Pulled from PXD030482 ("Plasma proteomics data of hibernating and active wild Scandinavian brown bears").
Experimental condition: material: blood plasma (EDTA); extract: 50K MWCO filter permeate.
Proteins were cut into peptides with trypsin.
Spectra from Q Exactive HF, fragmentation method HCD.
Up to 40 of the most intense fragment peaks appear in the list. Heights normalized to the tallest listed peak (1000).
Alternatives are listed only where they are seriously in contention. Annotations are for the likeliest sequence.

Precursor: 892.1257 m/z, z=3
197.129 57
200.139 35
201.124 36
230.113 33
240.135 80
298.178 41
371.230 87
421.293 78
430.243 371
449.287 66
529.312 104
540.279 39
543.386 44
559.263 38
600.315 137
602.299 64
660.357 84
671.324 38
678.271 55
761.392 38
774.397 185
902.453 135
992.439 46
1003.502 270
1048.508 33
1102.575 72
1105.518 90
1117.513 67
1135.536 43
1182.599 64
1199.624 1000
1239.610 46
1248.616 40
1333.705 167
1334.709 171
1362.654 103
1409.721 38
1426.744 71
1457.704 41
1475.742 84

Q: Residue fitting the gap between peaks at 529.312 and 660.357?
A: Spacing 131.045 -> methionine (M), residue mass 131.040.

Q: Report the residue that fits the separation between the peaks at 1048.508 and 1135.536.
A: For a gap of 87.028, the match is serine (S), with residue mass 87.032.

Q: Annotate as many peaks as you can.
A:
430.243 → y4
529.312 → y5 +V
660.357 → y6 +M
774.397 → y7 +N
902.453 → y8 +Q
1003.502 → y9 +T
1102.575 → y10 +V
1199.624 → y11 +P
600.315 → y11^2+
1426.744 → y13 +NI
371.230 → b3 +EKL
1048.508 → b9
1135.536 → b10 +S
1248.616 → b11 +I
1362.654 → b12 +N
1475.742 → b13 +I
1182.599 → y11-NH3
1409.721 → y13-NH3
240.135 → b2-H2O
1117.513 → b10-H2O
559.263 → b10-H2O^2+
197.129 → PV internal
201.124 → SI internal
230.113 → TQ internal
298.178 → PVT internal
540.279 → PVTQN internal
671.324 → PVTQNM internal
678.271 → PDSSYQ internal

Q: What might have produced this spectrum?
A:
* EKLPDSSYQSINIPVTQNMVPSAR	99%

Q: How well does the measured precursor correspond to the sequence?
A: Calculated m/z: 892.1217; error: +4.5 ppm.

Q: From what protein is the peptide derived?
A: Complement C5 (C5, A0A452QL31, Ursus americanus), residues 516 to 539 (other genes whose proteins hold it: 1).

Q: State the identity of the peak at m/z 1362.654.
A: m/z 1362.654 is b12: the first 12 residues (EKLPDSSYQSIN), charge 1+.

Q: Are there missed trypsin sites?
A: Cleavage did not occur after K2; the total is 1.